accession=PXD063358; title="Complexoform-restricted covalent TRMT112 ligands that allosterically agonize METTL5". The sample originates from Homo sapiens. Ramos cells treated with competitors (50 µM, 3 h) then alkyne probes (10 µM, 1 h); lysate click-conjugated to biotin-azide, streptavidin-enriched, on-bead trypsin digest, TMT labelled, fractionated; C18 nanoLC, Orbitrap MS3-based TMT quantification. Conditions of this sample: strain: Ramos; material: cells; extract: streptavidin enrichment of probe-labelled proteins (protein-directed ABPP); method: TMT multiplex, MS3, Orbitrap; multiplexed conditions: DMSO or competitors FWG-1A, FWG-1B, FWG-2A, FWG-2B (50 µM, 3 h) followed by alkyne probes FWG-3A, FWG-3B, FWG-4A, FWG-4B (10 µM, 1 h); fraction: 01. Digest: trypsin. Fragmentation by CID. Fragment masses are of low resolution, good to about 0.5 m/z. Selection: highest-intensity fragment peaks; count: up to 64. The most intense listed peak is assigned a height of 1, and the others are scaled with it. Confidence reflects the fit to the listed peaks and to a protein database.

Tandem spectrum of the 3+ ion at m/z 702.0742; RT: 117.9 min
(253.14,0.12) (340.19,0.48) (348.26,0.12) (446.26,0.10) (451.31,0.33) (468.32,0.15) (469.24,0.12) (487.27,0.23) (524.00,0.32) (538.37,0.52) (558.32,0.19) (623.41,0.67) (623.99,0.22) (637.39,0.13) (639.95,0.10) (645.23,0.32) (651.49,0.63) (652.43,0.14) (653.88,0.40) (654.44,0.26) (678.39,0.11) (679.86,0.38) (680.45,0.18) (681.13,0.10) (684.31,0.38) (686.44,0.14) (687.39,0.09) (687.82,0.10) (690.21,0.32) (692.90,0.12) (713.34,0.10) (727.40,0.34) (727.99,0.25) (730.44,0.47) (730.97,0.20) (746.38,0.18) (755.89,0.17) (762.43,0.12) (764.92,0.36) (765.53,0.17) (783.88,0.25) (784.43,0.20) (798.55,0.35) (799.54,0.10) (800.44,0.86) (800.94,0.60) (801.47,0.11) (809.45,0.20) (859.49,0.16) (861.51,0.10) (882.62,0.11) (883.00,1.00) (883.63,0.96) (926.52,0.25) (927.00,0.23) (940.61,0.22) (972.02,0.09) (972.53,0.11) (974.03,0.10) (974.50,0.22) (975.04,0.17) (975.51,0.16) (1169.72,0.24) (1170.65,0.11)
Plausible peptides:
1. (tmtpro)-IFLFDTQHFISK(tmtpro): high, 99%
Chemical formula: C89[13C]14H156N18[15N]4O24
Calculated monoisotopic mass: 2103.2014 Da
Explained intensity: 23%
Bond coverage: 7 of 11
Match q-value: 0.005
From protein: HEAT repeat-containing protein 1 (HEATR1, Q9H583)
Measured neutral mass: 2103.201 Da
Explained peaks:
* 451.31 = y1
* 468.32 = y5++
* 538.37 = y2
* 651.49 = y3
* 652.43 = y3 isotope
* 653.88 = b8++
* 678.39 = b3
* 727.40 = b9++
* 783.88 = b10++
* 798.55 = y4
* 799.54 = y4 isotope
* 940.61 = b5
* 1169.72 = b7
* 1170.65 = b7 isotope